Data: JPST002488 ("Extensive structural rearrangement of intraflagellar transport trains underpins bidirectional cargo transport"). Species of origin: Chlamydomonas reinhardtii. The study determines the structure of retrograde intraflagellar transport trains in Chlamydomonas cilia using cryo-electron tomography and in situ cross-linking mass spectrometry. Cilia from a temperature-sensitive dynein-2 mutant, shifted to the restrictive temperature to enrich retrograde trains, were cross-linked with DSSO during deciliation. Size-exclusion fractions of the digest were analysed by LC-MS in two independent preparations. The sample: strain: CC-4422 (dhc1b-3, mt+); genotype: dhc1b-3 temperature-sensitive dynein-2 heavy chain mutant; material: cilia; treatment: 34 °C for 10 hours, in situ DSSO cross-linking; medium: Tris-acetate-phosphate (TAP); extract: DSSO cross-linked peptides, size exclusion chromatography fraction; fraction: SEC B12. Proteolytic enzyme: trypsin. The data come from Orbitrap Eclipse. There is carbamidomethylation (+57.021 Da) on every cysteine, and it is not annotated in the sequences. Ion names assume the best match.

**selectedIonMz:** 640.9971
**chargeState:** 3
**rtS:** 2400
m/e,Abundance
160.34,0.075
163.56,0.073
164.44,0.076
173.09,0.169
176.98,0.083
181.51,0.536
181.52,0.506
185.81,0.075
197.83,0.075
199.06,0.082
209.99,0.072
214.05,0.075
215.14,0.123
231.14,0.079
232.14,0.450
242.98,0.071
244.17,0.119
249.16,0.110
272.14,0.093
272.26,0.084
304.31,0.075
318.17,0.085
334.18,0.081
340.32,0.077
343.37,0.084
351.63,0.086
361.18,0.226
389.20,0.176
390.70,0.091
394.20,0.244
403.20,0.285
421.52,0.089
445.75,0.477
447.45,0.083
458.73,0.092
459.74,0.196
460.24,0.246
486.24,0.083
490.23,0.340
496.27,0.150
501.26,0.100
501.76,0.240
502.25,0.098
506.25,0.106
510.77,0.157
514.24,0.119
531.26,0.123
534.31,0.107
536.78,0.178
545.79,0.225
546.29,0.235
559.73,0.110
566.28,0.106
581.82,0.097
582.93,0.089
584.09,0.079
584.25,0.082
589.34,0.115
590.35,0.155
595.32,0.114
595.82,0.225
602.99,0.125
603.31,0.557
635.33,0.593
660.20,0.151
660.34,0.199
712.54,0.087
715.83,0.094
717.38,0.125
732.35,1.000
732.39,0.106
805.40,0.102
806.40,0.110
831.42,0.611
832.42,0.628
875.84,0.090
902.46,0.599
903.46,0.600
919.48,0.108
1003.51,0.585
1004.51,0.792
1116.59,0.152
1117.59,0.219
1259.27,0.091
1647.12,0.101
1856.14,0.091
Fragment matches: y(2)+ at 232.14 | y(3)+ at 361.18 | y(4)+ at 490.23 | y(5)+ at 603.31 | y(6)+ at 732.35 | y(7)+ at 831.42 | y(8)+ at 902.46 | y(9)+ at 1003.51 | y(9)++ at 502.25 | y(10)+ at 1116.59 | b(2)+ at 272.14 | b(4)+ at 514.24 | b(6)+ at 805.40 | b(6)++ at 403.20 | b(7)++ at 459.74 | b(9)++ at 545.79 | b(10)++ at 595.32 | b(6)-H2O++ at 394.20 | b(8)-H2O++ at 501.26 | b(9)-H2O++ at 536.78 | a(4)+ at 486.24 | parent-NH3+++ at 635.33 | int. TA at 173.09 | int. LT at 215.14 | b(9)++ iso1 at 546.29 | y(7)+ iso1 at 832.42 | y(8)+ iso1 at 903.46
Candidates, best first:
1. DRQNKYLTAVEIEEGR (near certain, 99%)
Modifications: none
Elemental formula: C81H133N25O29
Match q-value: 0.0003
Species: Chlamydomonas reinhardtii
Residues the ladder does not order: D1-R2, Q3-N4, K5-Y6, G15-R16